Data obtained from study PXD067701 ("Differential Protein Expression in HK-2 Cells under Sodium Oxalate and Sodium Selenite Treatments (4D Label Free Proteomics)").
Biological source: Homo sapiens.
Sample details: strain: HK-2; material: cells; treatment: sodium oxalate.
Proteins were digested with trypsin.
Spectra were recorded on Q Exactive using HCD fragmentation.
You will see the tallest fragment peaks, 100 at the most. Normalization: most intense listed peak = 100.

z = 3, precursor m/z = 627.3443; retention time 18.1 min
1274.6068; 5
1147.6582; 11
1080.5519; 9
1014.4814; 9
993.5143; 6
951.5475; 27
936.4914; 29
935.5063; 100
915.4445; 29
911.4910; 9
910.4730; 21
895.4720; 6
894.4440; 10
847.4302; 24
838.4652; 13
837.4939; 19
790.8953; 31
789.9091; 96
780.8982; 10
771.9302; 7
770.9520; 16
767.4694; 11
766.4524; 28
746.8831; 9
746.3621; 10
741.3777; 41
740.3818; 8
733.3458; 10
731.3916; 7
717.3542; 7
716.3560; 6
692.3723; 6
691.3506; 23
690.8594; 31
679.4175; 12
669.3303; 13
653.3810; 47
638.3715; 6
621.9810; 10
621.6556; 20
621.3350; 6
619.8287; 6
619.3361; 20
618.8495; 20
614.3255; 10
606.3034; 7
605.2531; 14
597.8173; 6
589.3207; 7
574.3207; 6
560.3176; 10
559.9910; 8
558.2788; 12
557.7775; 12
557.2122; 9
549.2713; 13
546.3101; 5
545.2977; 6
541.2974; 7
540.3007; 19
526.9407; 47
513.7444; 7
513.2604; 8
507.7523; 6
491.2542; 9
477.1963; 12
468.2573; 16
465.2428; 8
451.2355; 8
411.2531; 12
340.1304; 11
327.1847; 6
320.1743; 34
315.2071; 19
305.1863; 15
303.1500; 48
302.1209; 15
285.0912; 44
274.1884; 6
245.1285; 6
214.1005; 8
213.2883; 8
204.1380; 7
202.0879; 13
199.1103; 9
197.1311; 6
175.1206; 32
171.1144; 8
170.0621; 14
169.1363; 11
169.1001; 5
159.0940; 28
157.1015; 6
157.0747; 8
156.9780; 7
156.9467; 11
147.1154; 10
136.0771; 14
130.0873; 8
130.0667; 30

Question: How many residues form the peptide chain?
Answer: Residue count: 16.

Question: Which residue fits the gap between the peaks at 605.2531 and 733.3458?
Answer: The separation is 128.0927, consistent with lysine (K) at residue mass 128.0950.

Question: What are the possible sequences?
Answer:
#1 DSHHQKPVNAIIEHVR 0.99

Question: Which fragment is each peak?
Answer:
ion	m/z
y5	653.3810
y1	175.1206
y6	766.4524
y8	951.5475
p-NH3 3+	621.6556
y4	540.3007
y7	837.4939
y13 2+	770.9520
b5	605.2531
b10-NH3 2+	549.2713
b10 2+ isotope	558.2788
b10 2+	557.7775
y3	411.2531
b4	477.1963
b3	340.1304
y10	1147.6582
b6	733.3458
b11 2+	614.3255
b9-H2O 2+	513.2604
y14 3+	559.9910
b8 2+	465.2428
b9-NH3 2+	513.7444
y2	274.1884
y5 2+	327.1847
y11 2+	638.3715
p-H2O 3+	621.3350